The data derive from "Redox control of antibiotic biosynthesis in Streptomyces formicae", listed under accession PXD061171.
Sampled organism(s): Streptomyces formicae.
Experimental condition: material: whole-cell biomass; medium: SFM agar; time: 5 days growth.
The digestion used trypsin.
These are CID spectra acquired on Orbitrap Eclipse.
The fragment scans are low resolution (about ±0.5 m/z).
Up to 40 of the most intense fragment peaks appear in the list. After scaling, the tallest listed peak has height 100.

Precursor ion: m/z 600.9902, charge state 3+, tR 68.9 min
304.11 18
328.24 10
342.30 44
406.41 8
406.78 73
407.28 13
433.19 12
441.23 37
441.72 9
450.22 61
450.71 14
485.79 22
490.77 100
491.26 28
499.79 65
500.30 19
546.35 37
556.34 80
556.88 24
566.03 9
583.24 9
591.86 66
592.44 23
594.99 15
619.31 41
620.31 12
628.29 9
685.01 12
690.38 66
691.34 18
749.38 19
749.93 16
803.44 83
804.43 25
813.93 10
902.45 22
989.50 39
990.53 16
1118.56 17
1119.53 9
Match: [+304.2071]-LGAHESVLAWEER
Estimated probability: 99%
Competing matches: n/a
Modifications: a TMTpro tag on the N-terminus; Formula: C74[13C]7H126N20[15N]2O24; Theoretical neutral mass: 1799.9491 Da; Mass error: -0.2 ppm; Explained intensity: 83%; Bonds covered: 10 of 12; Neutral mass: 1799.949 Da; Stretches of unproven order: L1-A3
Labelled peaks: 304.11 = y2 | 433.19 = y3 | 619.31 = y4 | 690.38 = y5 | 803.44 = y6 | 902.45 = y7 | 989.50 = y8 | 1118.56 = y9 | 628.29 = y10(2+) | 546.35 = b3 | 342.30 = b4(2+) | 406.78 = b5(2+) | 450.22 = b6(2+) | 499.79 = b7(2+) | 556.34 = b8(2+) | 591.86 = b9(2+) | 685.01 = b10(2+) | 749.38 = b11(2+) | 813.93 = b12(2+) | 441.23 = b6-18(2+) | 490.77 = b7-18(2+) | 594.99 = parent-18(3+) | 620.31 = y4 isotope | 691.34 = y5 isotope | 804.43 = y6 isotope | 990.53 = y8 isotope | 1119.53 = y9 isotope